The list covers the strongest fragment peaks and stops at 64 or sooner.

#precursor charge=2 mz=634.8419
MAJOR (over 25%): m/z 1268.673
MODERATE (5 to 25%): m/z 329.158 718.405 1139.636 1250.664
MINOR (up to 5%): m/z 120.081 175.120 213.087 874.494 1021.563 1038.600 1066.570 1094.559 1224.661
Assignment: ETFGVSGRFLR, good, 90%
Formula: C57H89N17O16
Theoretical neutral mass: 1267.6673 Da
Precursor mass error: +1.5 ppm
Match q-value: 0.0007
Protein match: Protein LSM14 homolog B (LSM14B, Q9BX40)
Protein positions: 344-354
Observed mass: 1267.669 Da
Residues whose order the peaks leave open: F3-L10
Ion assignments: precursor (1268.673), y10 (1139.636), y6-NH3 (718.405), y1 (175.120), y8-NH3 (874.494), imm(F) (120.081), y9 (1038.600), b10 (1094.559), y9-NH3 (1021.563), a10 (1066.570), b2-H2O (213.087)

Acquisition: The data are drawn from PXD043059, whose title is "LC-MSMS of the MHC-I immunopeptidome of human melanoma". Source species: Homo sapiens. Conditions of this sample: extract: MHC class I immunoprecipitated peptides. Digestion protocol: none (no protease). Tandem mass spectra were obtained on orbitrap.